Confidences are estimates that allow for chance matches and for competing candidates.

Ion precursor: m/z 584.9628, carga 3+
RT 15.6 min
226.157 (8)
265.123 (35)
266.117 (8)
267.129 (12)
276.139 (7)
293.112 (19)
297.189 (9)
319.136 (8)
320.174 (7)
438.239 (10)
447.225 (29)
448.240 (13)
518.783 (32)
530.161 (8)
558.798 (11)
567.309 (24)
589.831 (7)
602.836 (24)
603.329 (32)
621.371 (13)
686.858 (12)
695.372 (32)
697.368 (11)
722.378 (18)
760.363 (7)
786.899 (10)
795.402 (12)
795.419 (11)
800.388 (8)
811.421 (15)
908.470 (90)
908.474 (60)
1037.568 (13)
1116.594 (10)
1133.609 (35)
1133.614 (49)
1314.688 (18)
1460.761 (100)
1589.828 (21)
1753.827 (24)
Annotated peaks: [(1460.761, "y14"), (908.470, "y8"), (1133.614, "y10"), (265.123, "a2"), (695.372, "y13^2"), (518.783, "y9^2"), (447.225, "y4"), (567.309, "y10^2"), (602.836, "y11^2"), (1589.828, "y15"), (293.112, "b2"), (1314.688, "y12-H2O"), (722.378, "y14-NH3^2"), (811.421, "y7"), (686.858, "y13-NH3^2"), (795.419, "y15^2"), (697.368, "y6"), (558.798, "y10-NH3^2"), (1116.594, "y10-NH3"), (786.899, "y15-NH3^2"), (297.189, "internal APK")]
Match: YEAGQAPKPNIHGNTR
Conf.: very high, 99%
Modifications: none
Molecular formula: C75H117N25O24
Calculated monoisotopic mass: 1751.8703 Da
Precursor mass error: -2.1 ppm
Explained intensity: 66%
Bonds covered: 10 of 15
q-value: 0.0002
Protein match: Alpha-galactosidase (melA, P06720)
Protein's organism: Escherichia coli
Order not shown by the fragments: G4-Q5, I11-H12, G13-R16

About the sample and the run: The study's record names Saccharomyces cerevisiae and Escherichia coli str. K-12 substr. W3110. Sample conditions: extract: newly synthesised protein eluate (amino acid-blocked streptavidin beads). Digested with trypsin. Mass spectrometer: Bruker Daltonics timsTOF series.